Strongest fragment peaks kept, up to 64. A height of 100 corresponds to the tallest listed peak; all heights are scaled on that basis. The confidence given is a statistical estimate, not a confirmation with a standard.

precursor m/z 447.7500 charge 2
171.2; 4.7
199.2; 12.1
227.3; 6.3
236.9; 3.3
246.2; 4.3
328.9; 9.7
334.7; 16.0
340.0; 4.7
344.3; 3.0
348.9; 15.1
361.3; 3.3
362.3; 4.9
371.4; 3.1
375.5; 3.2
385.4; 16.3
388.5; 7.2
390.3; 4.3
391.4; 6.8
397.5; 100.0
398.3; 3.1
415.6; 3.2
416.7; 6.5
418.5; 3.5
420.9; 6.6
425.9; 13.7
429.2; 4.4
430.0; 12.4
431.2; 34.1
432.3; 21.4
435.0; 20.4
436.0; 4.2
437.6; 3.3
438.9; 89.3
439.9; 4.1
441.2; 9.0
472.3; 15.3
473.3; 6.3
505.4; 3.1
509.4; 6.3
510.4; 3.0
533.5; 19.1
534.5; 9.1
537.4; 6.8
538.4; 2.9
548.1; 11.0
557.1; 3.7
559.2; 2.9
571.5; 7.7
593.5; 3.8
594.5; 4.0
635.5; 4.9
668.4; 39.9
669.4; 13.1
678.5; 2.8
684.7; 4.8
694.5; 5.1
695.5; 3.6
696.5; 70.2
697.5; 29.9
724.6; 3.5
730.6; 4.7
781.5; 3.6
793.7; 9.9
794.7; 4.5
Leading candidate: TPYTATIK [0.99]
Mods: none | Formula: C41H67N9O13 | Mass error: -0.4 ppm | Cleavages seen: 5 of 7 | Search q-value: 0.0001 | Precursor neutral mass: 893.485 Da | Stretches of unproven order: T4-A5, I7-K8
Peaks accounted for: 361.3 (y3 +TIK), 533.5 (y5 +TA), 696.5 (y6 +Y), 348.9 (y6 2+), 793.7 (y7 +P), 397.5 (y7 2+), 199.2 (b2 +TP), 362.3 (b3 +Y), 635.5 (b6 +TAT), 678.5 (y6-H2O), 730.6 (b7-H2O), 171.2 (a2), 438.9 (parent-H2O 2+), 697.5 (y6 13C), 794.7 (y7 13C)

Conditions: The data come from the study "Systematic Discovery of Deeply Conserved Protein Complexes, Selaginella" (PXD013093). The sample was prepared from Selaginella moellendorffii. Sample details: run type: fraction series; material: green tissue; extract: native protein extract, size exclusion chromatography; fraction: SEC fraction 26. Proteolysis was carried out with trypsin. The instrument used was Orbitrap Fusion Lumos. MS2 resolution: low (0.5 m/z tolerance).